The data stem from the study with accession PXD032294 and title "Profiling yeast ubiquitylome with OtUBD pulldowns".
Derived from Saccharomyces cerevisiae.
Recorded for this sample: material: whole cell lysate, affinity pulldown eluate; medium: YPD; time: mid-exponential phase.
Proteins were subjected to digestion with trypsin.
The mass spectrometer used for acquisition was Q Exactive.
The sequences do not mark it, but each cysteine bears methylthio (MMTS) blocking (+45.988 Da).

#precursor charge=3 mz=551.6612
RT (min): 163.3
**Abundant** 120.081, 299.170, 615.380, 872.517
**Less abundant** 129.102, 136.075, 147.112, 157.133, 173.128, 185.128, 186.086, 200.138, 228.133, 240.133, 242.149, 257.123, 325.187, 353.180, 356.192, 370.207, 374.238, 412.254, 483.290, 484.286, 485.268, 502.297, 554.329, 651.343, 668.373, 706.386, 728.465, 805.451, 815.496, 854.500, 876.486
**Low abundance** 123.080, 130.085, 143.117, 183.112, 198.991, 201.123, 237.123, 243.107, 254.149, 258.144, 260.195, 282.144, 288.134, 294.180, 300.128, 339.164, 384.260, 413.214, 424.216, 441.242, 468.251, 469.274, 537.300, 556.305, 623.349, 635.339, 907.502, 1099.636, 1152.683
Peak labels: 147.11: y1; 260.20: y2; 374.24: y3; 502.30: y4; 615.38: y5; 728.47: y6; 815.50: y7; 872.52: y8; 1099.64: y10; 185.13: b2; 299.17: b3; 412.25: b4; 483.29: b5; 554.33: b6; 668.37: b7; 129.10: y1-H2O; 130.09: y1-NH3; 484.29: y4-H2O; 485.27: y4-NH3; 854.50: y8-H2O; 282.14: b3-NH3; 537.30: b6-NH3; 651.34: b7-NH3; 907.50: b10-H2O; 157.13: a2; 384.26: a4; 173.13: int(SI-CO); 183.11: int(SI-H2O); 186.09: int(AN); 200.14: int(NL-CO); 201.12: int(SI); 228.13: int(NL); 240.13: int(LGS-H2O); 242.15: int(LQ); 243.11: int(QN); 257.12: int(AAN); 258.14: int(LGS); 356.19: int(LQN); 370.21: int(ANLA); 469.27: int(ILQN)
Interpretation: IANLAANLGSILQNLK 99%
Modified residues: none
Chemical formula: C73H129N21O22
Monoisotopic mass: 1651.9621 Da
Mass error: -0.2 ppm
Intensity explained: 76%
Backbone bonds with an ion: 14 of 15
Protein's organism: Saccharomyces cerevisiae
Measured neutral mass: 1651.962 Da
Residues whose order the peaks leave open: I1-A2